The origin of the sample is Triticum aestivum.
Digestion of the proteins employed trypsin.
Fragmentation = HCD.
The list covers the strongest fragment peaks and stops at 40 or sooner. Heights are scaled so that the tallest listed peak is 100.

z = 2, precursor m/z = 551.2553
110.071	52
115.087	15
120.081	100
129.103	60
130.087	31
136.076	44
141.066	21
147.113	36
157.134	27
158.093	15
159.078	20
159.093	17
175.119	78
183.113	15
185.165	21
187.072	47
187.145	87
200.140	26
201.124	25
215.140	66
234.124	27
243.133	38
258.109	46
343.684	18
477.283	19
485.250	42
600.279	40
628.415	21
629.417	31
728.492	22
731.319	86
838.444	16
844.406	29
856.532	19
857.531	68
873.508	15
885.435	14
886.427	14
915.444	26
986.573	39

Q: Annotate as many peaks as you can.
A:
- 175.119: y1
- 485.250: y3
- 600.279: y4
- 731.319: y5
- 844.406: y6
- 915.444: y7
- 187.072: b2
- 258.109: b3
- 158.093: y1-NH3
- 159.078: a2
- 120.081: F immonium
- 136.076: Y immonium

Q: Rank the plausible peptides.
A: ADALMDFYR, probability 0.99